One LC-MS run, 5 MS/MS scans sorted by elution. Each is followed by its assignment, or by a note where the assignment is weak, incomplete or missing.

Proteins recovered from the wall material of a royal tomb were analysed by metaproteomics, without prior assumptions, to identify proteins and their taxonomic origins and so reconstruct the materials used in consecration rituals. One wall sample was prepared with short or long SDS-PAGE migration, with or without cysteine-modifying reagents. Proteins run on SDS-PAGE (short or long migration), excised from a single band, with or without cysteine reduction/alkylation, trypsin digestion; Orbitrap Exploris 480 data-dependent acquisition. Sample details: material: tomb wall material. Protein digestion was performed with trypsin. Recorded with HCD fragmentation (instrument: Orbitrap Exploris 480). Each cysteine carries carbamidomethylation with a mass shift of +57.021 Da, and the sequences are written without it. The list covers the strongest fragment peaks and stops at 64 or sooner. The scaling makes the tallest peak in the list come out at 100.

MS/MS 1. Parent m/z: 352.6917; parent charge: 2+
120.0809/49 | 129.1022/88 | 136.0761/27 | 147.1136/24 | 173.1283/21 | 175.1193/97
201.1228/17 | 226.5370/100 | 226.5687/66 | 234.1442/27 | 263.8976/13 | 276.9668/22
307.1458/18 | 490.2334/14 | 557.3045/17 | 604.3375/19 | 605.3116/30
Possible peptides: {"KGGMPSK": "unlikely"}
Ion assignments:
120.0809/49 none | 129.1022/88 y1-H2O | 136.0761/27 none | 147.1136/24 y1 | 173.1283/21 none | 175.1193/97 none
201.1228/17 none | 226.5370/100 none | 226.5687/66 none | 234.1442/27 y2 | 263.8976/13 none | 276.9668/22 none
307.1458/18 none | 490.2334/14 none | 557.3045/17 none | 604.3375/19 none | 605.3116/30 none

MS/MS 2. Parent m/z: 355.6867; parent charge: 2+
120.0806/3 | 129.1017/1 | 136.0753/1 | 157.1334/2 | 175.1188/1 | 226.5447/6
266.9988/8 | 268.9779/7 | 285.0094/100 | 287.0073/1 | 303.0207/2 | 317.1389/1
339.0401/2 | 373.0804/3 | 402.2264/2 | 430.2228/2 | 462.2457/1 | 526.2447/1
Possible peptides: unknown

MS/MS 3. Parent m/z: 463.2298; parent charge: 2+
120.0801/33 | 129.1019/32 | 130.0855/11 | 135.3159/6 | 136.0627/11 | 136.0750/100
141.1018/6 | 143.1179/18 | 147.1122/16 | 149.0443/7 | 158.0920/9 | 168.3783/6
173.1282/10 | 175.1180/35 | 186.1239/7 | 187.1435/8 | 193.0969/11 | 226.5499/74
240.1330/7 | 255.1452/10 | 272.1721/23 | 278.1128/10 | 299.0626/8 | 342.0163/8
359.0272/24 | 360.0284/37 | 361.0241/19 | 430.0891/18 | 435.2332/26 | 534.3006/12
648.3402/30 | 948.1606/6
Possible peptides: {"GGYNVYPR": "probable"}
Ion assignments:
120.0801/33 none | 129.1019/32 none | 130.0855/11 none | 135.3159/6 none | 136.0627/11 none | 136.0750/100 imm. Y
141.1018/6 none | 143.1179/18 none | 147.1122/16 none | 149.0443/7 none | 158.0920/9 y1-NH3 | 168.3783/6 none
173.1282/10 none | 175.1180/35 y1 | 186.1239/7 none | 187.1435/8 none | 193.0969/11 none | 226.5499/74 none
240.1330/7 none | 255.1452/10 y2-NH3 | 272.1721/23 y2 | 278.1128/10 b3 | 299.0626/8 none | 342.0163/8 none
359.0272/24 none | 360.0284/37 none | 361.0241/19 none | 430.0891/18 none | 435.2332/26 y3 | 534.3006/12 y4
648.3402/30 y5 | 948.1606/6 none

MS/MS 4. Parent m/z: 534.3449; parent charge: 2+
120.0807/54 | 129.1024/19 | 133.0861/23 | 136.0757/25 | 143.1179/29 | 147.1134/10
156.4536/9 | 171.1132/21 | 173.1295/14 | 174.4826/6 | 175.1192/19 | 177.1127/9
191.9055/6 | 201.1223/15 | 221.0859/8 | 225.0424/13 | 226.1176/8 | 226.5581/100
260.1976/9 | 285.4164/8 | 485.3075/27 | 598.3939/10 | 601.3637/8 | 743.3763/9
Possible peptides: {"AVSLVLPQLK": "probable"}
Ion assignments:
120.0807/54 none | 129.1024/19 y1-H2O | 133.0861/23 none | 136.0757/25 none | 143.1179/29 a2 | 147.1134/10 y1
156.4536/9 none | 171.1132/21 b2 | 173.1295/14 none | 174.4826/6 none | 175.1192/19 none | 177.1127/9 none
191.9055/6 none | 201.1223/15 none | 221.0859/8 none | 225.0424/13 none | 226.1176/8 none | 226.5581/100 none
260.1976/9 y2 | 285.4164/8 none | 485.3075/27 y4 | 598.3939/10 y5 | 601.3637/8 none | 743.3763/9 none

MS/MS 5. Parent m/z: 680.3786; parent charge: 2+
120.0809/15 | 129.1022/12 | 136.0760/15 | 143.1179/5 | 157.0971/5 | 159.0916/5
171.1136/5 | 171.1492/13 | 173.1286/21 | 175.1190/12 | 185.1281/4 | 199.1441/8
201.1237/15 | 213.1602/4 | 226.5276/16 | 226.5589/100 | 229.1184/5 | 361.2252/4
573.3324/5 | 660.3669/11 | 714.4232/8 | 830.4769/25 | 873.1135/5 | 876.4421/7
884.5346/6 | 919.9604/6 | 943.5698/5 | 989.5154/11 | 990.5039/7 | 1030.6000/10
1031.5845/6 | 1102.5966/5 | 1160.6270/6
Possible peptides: {"SLESLGISLEGVR": "probable"}
Ion assignments:
120.0809/15 none | 129.1022/12 none | 136.0760/15 none | 143.1179/5 none | 157.0971/5 none | 159.0916/5 none
171.1136/5 none | 171.1492/13 none | 173.1286/21 a2 | 175.1190/12 y1 | 185.1281/4 none | 199.1441/8 none
201.1237/15 b2 | 213.1602/4 none | 226.5276/16 none | 226.5589/100 none | 229.1184/5 none | 361.2252/4 none
573.3324/5 y5 | 660.3669/11 y6 | 714.4232/8 none | 830.4769/25 y8 | 873.1135/5 none | 876.4421/7 none
884.5346/6 none | 919.9604/6 none | 943.5698/5 y9 | 989.5154/11 none | 990.5039/7 none | 1030.6000/10 y10
1031.5845/6 none | 1102.5966/5 none | 1160.6270/6 none